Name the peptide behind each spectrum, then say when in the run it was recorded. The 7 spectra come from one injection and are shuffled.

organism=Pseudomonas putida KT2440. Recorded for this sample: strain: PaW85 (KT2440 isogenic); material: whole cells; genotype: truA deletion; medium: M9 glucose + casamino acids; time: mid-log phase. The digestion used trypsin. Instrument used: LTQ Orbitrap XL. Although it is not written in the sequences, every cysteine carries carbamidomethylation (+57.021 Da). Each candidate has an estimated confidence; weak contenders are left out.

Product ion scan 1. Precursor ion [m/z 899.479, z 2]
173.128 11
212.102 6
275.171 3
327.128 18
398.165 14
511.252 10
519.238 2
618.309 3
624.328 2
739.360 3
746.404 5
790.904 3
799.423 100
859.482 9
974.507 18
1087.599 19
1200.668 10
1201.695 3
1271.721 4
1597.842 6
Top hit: SLPNDALIDIKVDEQK - 99%
Identified fragments: 173.128: a_2+, 212.102: int. PN, 275.171: y_2+, 327.128: int. PND, 398.165: int. PNDA, 511.252: int. PNDAL, 519.238: y_4+, 618.309: y_5+, 746.404: y_6+, 790.904: y_14-NH3++, 799.423: y_14++, 859.482: y_7+, 974.507: y_8+, 1087.599: y_9+, 1200.668: y_10+, 1271.721: y_11+, 1597.842: y_14+
RT (min): 147.0

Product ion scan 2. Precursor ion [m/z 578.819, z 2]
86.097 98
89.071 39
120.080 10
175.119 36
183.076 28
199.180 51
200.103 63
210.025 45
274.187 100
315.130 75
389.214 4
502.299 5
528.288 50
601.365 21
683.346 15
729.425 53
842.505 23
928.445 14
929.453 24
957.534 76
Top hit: AQDIQVIDVR - 99%
Identified fragments: 86.097: immonium L/I, 175.119: y_1+, 183.076: b_2-NH3+, 200.103: b_2+, 274.187: y_2+, 315.130: b_3+, 389.214: y_3+, 502.299: y_4+, 601.365: y_5+, 729.425: y_6+, 842.505: y_7+, 957.534: y_8+
RT (min): 109.2

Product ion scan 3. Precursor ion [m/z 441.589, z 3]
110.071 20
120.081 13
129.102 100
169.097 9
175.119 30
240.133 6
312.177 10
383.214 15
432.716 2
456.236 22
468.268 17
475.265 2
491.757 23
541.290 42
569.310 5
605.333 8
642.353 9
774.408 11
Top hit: LKVAHDALKGDR - 99%
Identified fragments: 110.071: immonium H, 175.119: y_1+, 456.236: y_8++, 475.265: y_4+, 491.757: y_9++, 541.290: y_10++, 605.333: y_11++, 642.353: y_6-NH3+, 774.408: y_7+
RT (min): 38.0

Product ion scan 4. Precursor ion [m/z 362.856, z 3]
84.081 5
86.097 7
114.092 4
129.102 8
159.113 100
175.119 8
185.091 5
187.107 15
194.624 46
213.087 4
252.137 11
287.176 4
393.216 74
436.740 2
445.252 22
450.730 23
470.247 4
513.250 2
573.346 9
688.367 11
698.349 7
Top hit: SVDPDKAQAR - 99%
Identified fragments: 84.081: immonium K-NH3, 159.113: a_2+, 175.119: y_1+, 185.091: int. DP-CO, 187.107: b_2+, 213.087: int. DP, 287.176: y_5++, 393.216: y_7++, 445.252: y_4+, 450.730: y_8++, 573.346: y_5+, 688.367: y_6+
RT (min): 27.6

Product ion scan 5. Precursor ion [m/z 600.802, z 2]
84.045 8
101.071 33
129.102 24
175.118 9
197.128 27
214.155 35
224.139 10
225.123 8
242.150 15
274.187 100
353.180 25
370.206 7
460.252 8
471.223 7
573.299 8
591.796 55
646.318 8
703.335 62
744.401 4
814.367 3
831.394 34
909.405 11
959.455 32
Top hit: QLQQGGEADVR - 99%
Identified fragments: 84.045: immonium E-H2O, 101.071: a_1+, 175.118: y_1+, 214.155: a_2+, 224.139: b_2-H2O+, 225.123: b_2-NH3+, 242.150: b_2+, 274.187: y_2+, 353.180: b_3-NH3+, 370.206: b_3+, 460.252: y_4+, 471.223: y_9-H2O++, 591.796: precursor-H2O++, 646.318: y_6+, 703.335: y_7+, 814.367: y_8-NH3+, 831.394: y_8+, 909.405: b_9-H2O+, 959.455: y_9+
RT (min): 41.4

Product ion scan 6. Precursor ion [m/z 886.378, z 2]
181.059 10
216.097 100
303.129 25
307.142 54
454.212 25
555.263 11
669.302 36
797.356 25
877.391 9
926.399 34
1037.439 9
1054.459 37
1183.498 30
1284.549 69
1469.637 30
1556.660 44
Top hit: SQSGQTEQEQNTFCK - 99%
Identified fragments: 216.097: b_2+, 303.129: b_3+, 307.142: y_2+, 454.212: y_3+, 555.263: y_4+, 669.302: y_5+, 797.356: y_6+, 926.399: y_7+, 1037.439: y_8-NH3+, 1054.459: y_8+, 1183.498: y_9+, 1284.549: y_10+, 1469.637: y_12+, 1556.660: y_13+
RT (min): 50.5

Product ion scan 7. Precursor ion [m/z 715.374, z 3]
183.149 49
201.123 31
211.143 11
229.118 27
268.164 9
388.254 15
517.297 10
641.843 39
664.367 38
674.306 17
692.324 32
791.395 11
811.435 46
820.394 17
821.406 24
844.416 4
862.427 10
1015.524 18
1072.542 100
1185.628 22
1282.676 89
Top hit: VETFSQVAPLGGFFFEGALK - 99%
Identified fragments: 183.149: int. PL-CO, 201.123: a_2+, 211.143: int. PL, 229.118: b_2+, 268.164: int. VAP, 388.254: y_4+, 517.297: y_5+, 641.843: y_12++, 664.367: y_6+, 674.306: b_6-H2O+, 692.324: b_6+, 791.395: b_7+, 811.435: y_7+, 844.416: b_8-H2O+, 862.427: b_8+, 1015.524: y_9+, 1072.542: y_10+, 1185.628: y_11+, 1282.676: y_12+
RT (min): 253.0